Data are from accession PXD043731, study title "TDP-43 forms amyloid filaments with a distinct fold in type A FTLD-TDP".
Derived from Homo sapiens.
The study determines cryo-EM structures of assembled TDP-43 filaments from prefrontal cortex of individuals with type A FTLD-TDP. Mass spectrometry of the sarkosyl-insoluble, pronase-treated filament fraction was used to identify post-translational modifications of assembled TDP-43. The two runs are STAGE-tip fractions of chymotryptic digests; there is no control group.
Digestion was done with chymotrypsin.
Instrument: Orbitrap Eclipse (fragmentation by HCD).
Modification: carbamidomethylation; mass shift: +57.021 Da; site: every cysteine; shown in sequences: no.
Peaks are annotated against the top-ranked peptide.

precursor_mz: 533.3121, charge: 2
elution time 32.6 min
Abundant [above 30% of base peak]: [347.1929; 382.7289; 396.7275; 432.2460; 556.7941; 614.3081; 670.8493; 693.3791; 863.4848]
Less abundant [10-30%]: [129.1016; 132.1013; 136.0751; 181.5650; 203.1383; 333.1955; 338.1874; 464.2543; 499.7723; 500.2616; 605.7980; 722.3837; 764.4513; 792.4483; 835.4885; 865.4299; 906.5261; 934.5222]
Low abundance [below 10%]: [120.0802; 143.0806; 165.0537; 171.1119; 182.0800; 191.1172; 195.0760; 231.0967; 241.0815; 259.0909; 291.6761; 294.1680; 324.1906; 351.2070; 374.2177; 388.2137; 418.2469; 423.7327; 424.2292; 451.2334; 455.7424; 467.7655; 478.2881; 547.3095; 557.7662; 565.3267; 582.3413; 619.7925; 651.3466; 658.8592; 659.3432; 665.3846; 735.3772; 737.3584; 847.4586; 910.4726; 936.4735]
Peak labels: 132.1013 is y1; 143.0806 is AA internal; 171.1119 is VA internal; 203.1383 is y2; 294.1680 is b2; 338.1874 is b6-H2O^2+; 347.1929 is b6^2+; 388.2137 is b7-NH3^2+; 396.7275 is b7^2+; 423.7327 is b8-NH3^2+; 432.2460 is b8^2+; 467.7655 is b9^2+; 478.2881 is b4; 547.3095 is b5-H2O; 665.3846 is a6; 693.3791 is b6; 764.4513 is a7; 792.4483 is b7; 835.4885 is a8; 863.4848 is b8; 906.5261 is a9; 934.5222 is b9
Call: HRIASQVAAL
Estimated confidence: almost certain
Runners-up: none close
Error: +0.5 ppm | Share of listed intensity explained: 54% | Backbone bonds with an ion: 6 of 9 | Species: Homo sapiens | Measured neutral mass: 1064.610 Da | Order not fixed by the main ion series: H1-R2, I3-A4, S5-Q6